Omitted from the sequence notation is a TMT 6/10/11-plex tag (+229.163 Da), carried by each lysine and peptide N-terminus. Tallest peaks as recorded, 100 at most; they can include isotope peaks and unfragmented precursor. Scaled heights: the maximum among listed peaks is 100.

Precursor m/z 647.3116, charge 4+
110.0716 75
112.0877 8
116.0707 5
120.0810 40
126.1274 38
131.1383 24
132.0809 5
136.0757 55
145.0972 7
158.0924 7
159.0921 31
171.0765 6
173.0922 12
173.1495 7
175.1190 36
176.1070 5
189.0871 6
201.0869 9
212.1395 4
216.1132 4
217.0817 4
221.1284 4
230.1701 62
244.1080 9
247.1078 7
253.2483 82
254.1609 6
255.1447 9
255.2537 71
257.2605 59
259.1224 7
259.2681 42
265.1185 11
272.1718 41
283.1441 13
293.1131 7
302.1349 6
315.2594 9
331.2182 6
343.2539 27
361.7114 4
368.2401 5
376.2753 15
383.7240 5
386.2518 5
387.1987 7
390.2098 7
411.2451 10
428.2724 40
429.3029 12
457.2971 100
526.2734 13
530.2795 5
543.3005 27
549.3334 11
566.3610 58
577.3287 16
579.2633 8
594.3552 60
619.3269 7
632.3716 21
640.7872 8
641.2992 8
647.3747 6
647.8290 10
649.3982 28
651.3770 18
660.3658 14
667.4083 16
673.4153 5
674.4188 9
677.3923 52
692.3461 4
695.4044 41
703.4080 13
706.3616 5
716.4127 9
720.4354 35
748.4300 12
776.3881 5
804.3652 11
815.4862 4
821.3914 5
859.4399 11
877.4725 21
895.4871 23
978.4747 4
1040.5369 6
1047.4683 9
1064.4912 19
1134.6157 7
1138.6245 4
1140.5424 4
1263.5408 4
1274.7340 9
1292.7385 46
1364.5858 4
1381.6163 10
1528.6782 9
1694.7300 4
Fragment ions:
* 175.1190 = y1
* 272.1718 = y2
* 428.2724 = y3
* 543.3005 = y4
* 821.3914 = y6
* 1064.4912 = y8
* 640.7872 = y10(2+)
* 1381.6163 = y11
* 1528.6782 = y12
* 343.2539 = b1
* 457.2971 = b2
* 594.3552 = b3
* 695.4044 = b4
* 383.7240 = b5(2+)
* 895.4871 = b6
* 158.0924 = y1-NH3
* 254.1609 = y2-H2O
* 255.1447 = y2-NH3
* 411.2451 = y3-NH3
* 526.2734 = y4-NH3
* 641.2992 = y5-NH3
* 804.3652 = y6-NH3
* 1047.4683 = y8-NH3
* 1263.5408 = y10-NH3
* 1364.5858 = y11-NH3
* 577.3287 = b3-NH3
* 677.3923 = b4-H2O
* 748.4300 = b5-H2O
* 877.4725 = b6-H2O
* 1040.5369 = b7-H2O
* 315.2594 = a1
* 429.3029 = a2
* 566.3610 = a3
* 667.4083 = a4
* 145.0972 = internal TA-CO
* 171.0765 = internal TS-H2O
* 173.0922 = internal TA
* 189.0871 = internal TS
* 201.0869 = internal AE
* 216.1132 = internal GW-CO
* 217.0817 = internal SE
* 244.1080 = internal GW
* 265.1185 = internal EY-CO
* 293.1131 = internal EY
* 302.1349 = internal TAE
* 110.0716 = immonium H
* 112.0877 = immonium R-NH3
* 120.0810 = immonium F
* 136.0757 = immonium Y
* 159.0921 = immonium W
* 230.1701 = whole tag
* 126.1274 = reporter
* 131.1383 = reporter
Best hit: LNHTAEYFTSEGWYDDRPR
Confidence: 0.99
Modifications: only the fixed ones | Molecular formula: C113[13C]4H165N30[15N]O36 | Calculated mass: 2585.2138 Da | Mass error: +1.3 ppm | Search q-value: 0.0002 | Organism: Pisum sativum | Measured neutral mass: 2585.217 Da

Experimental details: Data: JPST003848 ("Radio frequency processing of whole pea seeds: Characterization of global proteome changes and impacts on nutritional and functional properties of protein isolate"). Source species: Lathyrus oleraceus subsp. oleraceus. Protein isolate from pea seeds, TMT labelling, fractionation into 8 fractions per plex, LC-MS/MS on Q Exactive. Cleaved with trypsin. Mass spectrometer: Q Exactive.